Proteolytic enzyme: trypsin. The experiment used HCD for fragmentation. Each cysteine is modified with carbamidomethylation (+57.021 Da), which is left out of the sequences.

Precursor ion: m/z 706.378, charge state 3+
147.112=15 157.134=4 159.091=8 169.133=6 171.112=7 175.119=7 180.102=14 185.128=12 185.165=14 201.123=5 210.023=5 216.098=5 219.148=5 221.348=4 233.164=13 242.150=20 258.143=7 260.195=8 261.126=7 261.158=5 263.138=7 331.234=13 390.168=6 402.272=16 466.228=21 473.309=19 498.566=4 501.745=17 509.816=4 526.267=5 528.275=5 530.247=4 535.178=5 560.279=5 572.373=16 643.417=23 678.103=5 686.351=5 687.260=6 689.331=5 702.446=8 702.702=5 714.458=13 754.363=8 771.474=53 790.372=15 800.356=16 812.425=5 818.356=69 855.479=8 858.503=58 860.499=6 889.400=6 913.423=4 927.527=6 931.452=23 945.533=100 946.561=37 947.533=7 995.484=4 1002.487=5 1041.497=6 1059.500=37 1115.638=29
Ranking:
* LM(ox)EEEGILAGISSGAAVAAALK (0.99)
Elemental formula: C91H157N23O32S; Monoisotopic mass: 2116.1086 Da; Explained intensity: 70%; Bonds covered: 17 of 21; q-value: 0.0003; Stretches of unproven order: L1-M2, E4-I7
Peaks accounted for:
147.11: y1
157.13: int. LA-CO
171.11: int. GI
185.13: int. LA
201.12: int. IS
216.10: int. SGA
242.15: int. LAG
258.14: int. GIS
260.20: y2
261.13: b2
331.23: y3
390.17: b3
402.27: y4
473.31: y5
572.37: y6
643.42: y7
687.26: b6-H2O
714.46: y8
754.36: b7-CH4SO
771.47: y9
800.36: b7-H2O
818.36: b7
855.48: y19-H2O^2
858.50: y10
913.42: b8-H2O
927.53: y11-H2O
931.45: b8
945.53: y11
1002.49: b9
1041.50: b10-H2O
1059.50: b10
1115.64: y13